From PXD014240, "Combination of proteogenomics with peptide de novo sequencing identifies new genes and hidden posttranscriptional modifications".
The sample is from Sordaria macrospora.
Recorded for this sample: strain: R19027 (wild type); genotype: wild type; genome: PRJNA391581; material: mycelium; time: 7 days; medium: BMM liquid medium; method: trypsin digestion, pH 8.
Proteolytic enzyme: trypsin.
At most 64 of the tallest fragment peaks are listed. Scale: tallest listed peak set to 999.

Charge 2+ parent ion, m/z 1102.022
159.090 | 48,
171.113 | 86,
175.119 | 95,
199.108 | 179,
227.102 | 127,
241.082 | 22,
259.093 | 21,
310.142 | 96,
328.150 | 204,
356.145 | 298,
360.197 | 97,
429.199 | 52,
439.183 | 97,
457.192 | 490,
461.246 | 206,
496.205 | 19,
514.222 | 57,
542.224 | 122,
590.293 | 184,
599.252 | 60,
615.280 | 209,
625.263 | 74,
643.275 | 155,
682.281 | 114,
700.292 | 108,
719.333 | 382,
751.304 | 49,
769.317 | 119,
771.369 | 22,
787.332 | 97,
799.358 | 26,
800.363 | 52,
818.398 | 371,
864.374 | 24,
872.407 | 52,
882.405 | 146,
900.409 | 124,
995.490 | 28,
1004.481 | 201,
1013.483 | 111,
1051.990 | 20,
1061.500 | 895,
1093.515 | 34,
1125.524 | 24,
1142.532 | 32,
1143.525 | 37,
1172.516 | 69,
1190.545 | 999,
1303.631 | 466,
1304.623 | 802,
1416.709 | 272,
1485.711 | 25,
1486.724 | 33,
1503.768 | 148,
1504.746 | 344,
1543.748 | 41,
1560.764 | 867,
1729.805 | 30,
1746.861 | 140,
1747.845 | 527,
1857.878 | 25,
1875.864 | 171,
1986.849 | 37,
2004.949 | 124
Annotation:
175.119: y1
360.197: y3
461.246: y4
590.293: y5
719.333: y6
818.398: y7
1004.481: y8
1061.500: y9
1190.545: y10
1303.631: y11
1416.709: y12
1560.764: y14
1746.861: y15
1875.864: y16
2004.949: y17
199.108: b2
328.150: b3
457.192: b4
643.275: b5
700.292: b6
787.332: b7
900.409: b8
1013.483: b9
1142.532: b10
1172.516: y10-H2O
1486.724: y13-NH3
1543.748: y14-NH3
1729.805: y15-NH3
1857.878: y16-H2O
310.142: b3-H2O
439.183: b4-H2O
625.263: b5-H2O
682.281: b6-H2O
769.317: b7-H2O
882.405: b8-H2O
995.490: b9-H2O
171.113: a2
429.199: a4
615.280: a5
1093.515: prec-NH3²⁺
227.102: internal PE
241.082: internal EE-H2O
259.093: internal EE
356.145: internal PEE
542.224: internal PEEW
159.090: imm(W)
Best match: TPEEWGSLIEGWVEETGQR - high, 99%
Modified residues: none
Elemental formula: C97H143N25O34
Calculated mass: 2202.0229 Da
Intensity explained: 79%
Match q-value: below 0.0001
Protein: ESCRT-II complex subunit VPS25 (SMACR_06323, A0A8S9A217)
Residues: 160-178
Species: Sordaria macrospora
Measured neutral mass: 2202.029 Da